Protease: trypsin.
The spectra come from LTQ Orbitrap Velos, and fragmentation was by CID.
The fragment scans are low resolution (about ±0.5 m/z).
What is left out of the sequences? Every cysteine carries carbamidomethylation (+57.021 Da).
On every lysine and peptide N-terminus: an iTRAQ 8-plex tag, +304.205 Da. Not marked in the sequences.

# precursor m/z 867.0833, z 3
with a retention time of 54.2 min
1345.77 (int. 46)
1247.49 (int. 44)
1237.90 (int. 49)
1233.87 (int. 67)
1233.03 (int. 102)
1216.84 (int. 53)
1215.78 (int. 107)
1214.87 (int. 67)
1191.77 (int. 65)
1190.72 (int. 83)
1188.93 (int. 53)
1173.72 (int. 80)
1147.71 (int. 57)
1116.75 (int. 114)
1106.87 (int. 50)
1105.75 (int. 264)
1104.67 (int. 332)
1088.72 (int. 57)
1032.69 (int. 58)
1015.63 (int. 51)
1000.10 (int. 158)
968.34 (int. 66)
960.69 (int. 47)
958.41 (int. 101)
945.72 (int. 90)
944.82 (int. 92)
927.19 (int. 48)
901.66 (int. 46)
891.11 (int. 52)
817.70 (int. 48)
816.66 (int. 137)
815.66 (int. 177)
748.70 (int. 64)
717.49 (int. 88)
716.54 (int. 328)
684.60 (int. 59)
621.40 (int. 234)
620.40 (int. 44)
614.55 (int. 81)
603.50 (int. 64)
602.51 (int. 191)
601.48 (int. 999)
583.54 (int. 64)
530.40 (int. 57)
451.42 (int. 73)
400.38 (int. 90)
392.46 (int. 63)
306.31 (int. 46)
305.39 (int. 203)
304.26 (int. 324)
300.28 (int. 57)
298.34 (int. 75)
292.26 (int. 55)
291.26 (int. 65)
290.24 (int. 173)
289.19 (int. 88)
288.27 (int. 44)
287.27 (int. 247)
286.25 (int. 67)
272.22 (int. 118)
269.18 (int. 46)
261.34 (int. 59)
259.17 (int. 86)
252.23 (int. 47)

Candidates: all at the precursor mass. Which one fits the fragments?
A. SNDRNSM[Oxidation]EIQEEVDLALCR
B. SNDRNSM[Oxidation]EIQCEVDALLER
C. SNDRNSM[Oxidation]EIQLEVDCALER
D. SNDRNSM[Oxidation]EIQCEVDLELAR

Pick B, SNDRNSM[Oxidation]EIQCEVDALLER.

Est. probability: 99%
Peak assignments:
286.25: y2-18
287.27: y2-17
304.26: y2
392.46: b1
400.38: y3-17
530.40: y4
583.54: y5-18
601.48: y5
602.51: y5 iso1
621.40: b3
684.60: b9(2+)
716.54: y6
717.49: y6 iso1
748.70: b10(2+)
815.66: y7
944.82: y8
960.69: b6-18
1000.10: b14(2+)
1104.67: y9 or y18(2+)
1345.77: y11